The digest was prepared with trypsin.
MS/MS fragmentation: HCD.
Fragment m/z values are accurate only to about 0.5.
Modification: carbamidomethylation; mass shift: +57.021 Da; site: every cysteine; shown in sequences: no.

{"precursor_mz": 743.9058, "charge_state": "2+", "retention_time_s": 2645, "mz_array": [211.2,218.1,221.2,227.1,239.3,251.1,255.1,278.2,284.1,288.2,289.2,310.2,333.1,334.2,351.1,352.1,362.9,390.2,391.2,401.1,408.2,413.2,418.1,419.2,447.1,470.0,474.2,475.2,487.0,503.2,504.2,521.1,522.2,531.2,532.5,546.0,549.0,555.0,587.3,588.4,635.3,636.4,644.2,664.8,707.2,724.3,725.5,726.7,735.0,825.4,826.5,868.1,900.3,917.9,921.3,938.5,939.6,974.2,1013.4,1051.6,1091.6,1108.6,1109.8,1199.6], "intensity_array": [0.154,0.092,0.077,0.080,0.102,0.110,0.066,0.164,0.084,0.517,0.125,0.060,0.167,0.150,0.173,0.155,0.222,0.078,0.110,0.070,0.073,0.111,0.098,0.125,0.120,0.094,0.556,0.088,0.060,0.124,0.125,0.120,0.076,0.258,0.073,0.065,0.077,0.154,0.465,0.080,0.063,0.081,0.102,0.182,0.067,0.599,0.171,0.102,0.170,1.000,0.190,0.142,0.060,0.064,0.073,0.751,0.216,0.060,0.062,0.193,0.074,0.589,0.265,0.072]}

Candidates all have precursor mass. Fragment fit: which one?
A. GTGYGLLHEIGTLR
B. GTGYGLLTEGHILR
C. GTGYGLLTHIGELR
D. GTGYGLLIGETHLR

C, peptide GTGYGLLTHIGELR. The b and y ions that match come to 13 for A, 14 for B, 17 for C and 12 for D.

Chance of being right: 99%
Matched peaks: 288.2: y2 | 474.2: y4 | 587.3: y5 | 724.3: y6 | 825.4: y7 | 413.2: y7^2 | 938.5: y8 | 470.0: y8^2 | 1051.6: y9 | 1108.6: y10 | 555.0: y10^2 | 636.4: y11^2 | 664.8: y12^2 | 1013.4: b10 | 1199.6: b12 | 1091.6: y10-NH3 | 418.1: b5-H2O | 419.2: b5-NH3 | 531.2: b6-H2O | 351.1: a4 | 408.2: a5 | 521.1: a6 | 735.0: precursor-H2O^2 | 475.2: y4 13C | 588.4: y5 13C | 725.5: y6 13C | 826.5: y7 13C | 939.6: y8 13C | 1109.8: y10 13C